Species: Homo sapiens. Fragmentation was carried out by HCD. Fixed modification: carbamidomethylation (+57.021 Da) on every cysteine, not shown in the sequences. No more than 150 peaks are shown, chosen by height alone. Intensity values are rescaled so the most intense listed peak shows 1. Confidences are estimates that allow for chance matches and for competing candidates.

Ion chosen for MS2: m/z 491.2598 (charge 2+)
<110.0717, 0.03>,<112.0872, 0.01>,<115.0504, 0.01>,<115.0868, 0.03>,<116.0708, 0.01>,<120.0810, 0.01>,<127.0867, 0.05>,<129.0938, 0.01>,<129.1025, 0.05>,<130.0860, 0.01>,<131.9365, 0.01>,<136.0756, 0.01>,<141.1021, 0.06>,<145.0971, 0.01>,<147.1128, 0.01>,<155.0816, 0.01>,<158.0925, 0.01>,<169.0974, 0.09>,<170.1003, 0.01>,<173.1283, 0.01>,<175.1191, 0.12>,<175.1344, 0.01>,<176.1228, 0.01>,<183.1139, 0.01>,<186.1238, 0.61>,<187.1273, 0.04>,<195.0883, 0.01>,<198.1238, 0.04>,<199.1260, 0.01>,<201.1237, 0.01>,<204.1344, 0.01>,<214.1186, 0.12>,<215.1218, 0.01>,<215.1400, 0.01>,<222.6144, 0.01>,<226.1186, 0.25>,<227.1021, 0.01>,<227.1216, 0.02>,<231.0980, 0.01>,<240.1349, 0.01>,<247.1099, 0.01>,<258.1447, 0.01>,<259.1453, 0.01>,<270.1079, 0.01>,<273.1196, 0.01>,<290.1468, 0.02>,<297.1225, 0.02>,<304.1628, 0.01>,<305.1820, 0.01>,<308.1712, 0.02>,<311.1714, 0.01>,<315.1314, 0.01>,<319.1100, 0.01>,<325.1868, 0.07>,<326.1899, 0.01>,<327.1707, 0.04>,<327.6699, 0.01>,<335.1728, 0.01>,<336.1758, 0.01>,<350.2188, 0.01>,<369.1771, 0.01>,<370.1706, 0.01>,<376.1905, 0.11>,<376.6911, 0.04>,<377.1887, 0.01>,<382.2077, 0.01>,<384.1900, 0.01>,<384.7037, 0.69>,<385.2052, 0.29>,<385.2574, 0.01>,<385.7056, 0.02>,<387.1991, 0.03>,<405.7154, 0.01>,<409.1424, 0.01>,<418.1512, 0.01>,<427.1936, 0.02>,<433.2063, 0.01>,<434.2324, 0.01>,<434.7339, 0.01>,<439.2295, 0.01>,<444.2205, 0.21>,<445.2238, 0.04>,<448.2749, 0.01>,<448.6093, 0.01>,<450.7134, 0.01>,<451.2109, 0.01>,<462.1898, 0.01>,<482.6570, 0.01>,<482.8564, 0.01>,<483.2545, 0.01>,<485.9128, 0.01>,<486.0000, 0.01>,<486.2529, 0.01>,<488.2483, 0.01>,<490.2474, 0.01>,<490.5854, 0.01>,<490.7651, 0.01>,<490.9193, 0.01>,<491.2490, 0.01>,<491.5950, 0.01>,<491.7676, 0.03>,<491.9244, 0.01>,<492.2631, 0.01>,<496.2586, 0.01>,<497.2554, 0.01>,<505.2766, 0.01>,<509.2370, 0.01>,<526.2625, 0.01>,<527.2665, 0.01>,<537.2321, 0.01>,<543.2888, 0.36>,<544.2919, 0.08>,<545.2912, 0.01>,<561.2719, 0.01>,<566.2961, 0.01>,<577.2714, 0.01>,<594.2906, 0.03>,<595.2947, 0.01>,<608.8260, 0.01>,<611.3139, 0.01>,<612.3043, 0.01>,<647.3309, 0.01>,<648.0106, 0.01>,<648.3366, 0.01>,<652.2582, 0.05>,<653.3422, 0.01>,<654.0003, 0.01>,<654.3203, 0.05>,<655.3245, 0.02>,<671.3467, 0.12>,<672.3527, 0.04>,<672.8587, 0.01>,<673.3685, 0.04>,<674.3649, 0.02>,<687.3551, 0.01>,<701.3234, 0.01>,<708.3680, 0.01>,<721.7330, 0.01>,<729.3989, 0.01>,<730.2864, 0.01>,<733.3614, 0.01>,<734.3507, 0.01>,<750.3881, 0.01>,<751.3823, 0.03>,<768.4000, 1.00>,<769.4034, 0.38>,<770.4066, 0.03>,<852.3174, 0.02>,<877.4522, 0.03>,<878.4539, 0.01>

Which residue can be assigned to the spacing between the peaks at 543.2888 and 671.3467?
The difference is 128.0579, which corresponds to glutamine (Q), residue mass 128.0586.

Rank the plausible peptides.
NVPQVGPDR
Certainty: 0.99

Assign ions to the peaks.
imm R-17 (112.0872), internal GP-28 (127.0867), internal GP (155.0816), y(1)-17 (158.0925), y(1) (175.1191), y(1) iso1 (176.1228), a(2) (186.1238), a(2) iso1 (187.1273), internal PQ-28 (198.1238), internal PQ-28 iso1 (199.1260), b(2) (214.1186), b(2) iso1 (215.1218), y(4)^2 (222.6144), internal PQ (226.1186), internal PQ iso1 (227.1216), internal GPD (270.1079), y(2)-17 (273.1196), y(2) (290.1468), b(3) (311.1714), internal VPQ (325.1868), internal VPQ iso1 (326.1899), y(6)-18^2 (327.1707), y(6)-18^2 iso1 (327.6699), y(6)^2 (336.1758), internal VGPD (369.1771), y(3)-17 (370.1706), y(7)-17^2 (376.1905), y(7)-17^2 iso1 (376.6911), internal PQVG (382.2077), y(7)^2 (384.7037), y(7)^2 iso1 (385.2052), y(7)^2 iso2 (385.7056), y(3) (387.1991), y(4)-17 (427.1936), b(4) (439.2295), y(4) (444.2205), y(4) iso1 (445.2238), y(5)-17 (526.2625), y(5)-17 iso1 (527.2665), y(5) (543.2888), y(5) iso1 (544.2919), y(5) iso2 (545.2912), internal PQVGPD (594.2906), internal PQVGPD iso1 (595.2947), y(6)-18 (653.3422), y(6)-17 (654.3203), y(6)-17 iso1 (655.3245), y(6) (671.3467), y(6) iso1 (672.3527), y(7)-18 (750.3881), y(7) (768.4000), y(7) iso1 (769.4034), y(7) iso2 (770.4066)